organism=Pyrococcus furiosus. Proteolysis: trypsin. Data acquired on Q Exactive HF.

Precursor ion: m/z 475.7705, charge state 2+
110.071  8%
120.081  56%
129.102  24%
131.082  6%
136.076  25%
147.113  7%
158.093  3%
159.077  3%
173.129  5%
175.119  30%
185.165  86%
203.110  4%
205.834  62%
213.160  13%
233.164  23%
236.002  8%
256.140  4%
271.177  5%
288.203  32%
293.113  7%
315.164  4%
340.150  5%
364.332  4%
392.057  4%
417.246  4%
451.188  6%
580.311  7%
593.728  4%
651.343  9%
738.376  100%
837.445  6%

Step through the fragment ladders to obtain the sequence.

Neutral mass 949.526 Da (precursor m/z 475.7705, 2+).

The y ladder begins at 19.018 (water plus a proton) and is read from the C-terminus:
y1 175.119: +156.101 = R
y2 288.203: +113.084 = L/I
y3 417.246: +129.043 = E
y4 580.311: +163.065 = Y
y5 651.343: +71.032 = A
y6 738.376: +87.033 = S
y7 837.445: +99.069 = V
From the final y ion to the full peptide (MH+): 113.09 = L/I

Record: peptide LVSAYEIR, matched; mass 949.523 Da, calculated. Caveat: nothing in these steps tells L from I.

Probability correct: 99%
Fragment matches: {"int(SA-28)": 131.082, "Y immonium": 136.076, "y1-17": 158.093, "int(SA)": 159.077, "y1": 175.119, "a2": 185.165, "b2": 213.160, "y2-17": 271.177, "y2": 288.203, "int(YE)": 293.113, "y3": 417.246, "y4": 580.311, "y5": 651.343, "y6": 738.376, "y7": 837.445}